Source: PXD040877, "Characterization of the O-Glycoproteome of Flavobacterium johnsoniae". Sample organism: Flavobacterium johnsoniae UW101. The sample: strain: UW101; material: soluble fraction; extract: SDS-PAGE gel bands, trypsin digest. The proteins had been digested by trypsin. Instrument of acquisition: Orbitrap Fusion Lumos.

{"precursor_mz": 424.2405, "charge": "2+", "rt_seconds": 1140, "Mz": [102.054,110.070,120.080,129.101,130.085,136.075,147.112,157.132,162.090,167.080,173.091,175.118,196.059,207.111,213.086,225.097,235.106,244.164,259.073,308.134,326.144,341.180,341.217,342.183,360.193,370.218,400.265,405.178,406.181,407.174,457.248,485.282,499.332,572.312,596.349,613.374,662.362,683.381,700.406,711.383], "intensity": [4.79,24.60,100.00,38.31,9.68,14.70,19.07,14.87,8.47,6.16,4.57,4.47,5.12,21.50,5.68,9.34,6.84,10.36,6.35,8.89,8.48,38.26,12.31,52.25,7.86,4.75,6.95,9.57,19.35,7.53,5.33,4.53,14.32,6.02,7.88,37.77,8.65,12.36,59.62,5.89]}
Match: FSNVRPK
Confidence: 99%
Other candidates: none close
PTMs: none; Elemental formula: C38H62N12O10; Calculated monoisotopic mass: 846.4712 Da; Mass error: -5.6 ppm; Share of listed intensity explained: 62%; From protein: Molybdopterin molybdenumtransferase (Fjoh_4644, A5FAX6); Protein positions: 123-129; Measured neutral mass: 846.466 Da; Residues whose order the peaks leave open: none
Peak labels: 120.080 -> Imm-F, 129.101 -> y1-H2O, 130.085 -> y1-NH3, 147.112 -> y1, 207.111 -> a2, 235.106 -> b2, 244.164 -> y2, 342.183 -> b6-H2O(2+), 370.218 -> int(NVR), 400.265 -> y3, 457.248 -> int(SNVR), 499.332 -> y4, 596.349 -> y5-NH3, 613.374 -> y5, 683.381 -> y6-NH3, 700.406 -> y6